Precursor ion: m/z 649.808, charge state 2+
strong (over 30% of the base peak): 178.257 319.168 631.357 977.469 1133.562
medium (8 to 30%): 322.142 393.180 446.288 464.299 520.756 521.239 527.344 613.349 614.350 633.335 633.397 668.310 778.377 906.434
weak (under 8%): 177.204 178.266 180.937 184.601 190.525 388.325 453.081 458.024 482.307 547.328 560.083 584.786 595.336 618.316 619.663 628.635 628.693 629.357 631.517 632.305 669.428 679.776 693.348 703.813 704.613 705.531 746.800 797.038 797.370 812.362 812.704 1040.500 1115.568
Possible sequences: {"YPEQLFGAAGVM(+15.99)": "highly likely, 90%"}
Mods: oxidation on M12
Chemical formula: C59H87N13O18S
Cleavages seen: 5 of 11
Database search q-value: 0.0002
Source protein: T-complex protein 1 subunit beta (CCT2, P78371)
Protein positions: 299-310
Residues whose order the peaks leave open: Y1-L5, G7-A8, G10-V11
Peak annotations: 1133.562 b11, 977.469 b9, 778.377 b6, 906.434 b8, 393.180 y4, 521.239 y6, 668.310 y7, 322.142 y3

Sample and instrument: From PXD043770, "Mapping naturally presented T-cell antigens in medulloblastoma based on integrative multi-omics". Material from Homo sapiens was analysed. Enzyme: none (no digestion step). Mass spectrometer Orbitrap Fusion Lumos, fragmentation CID.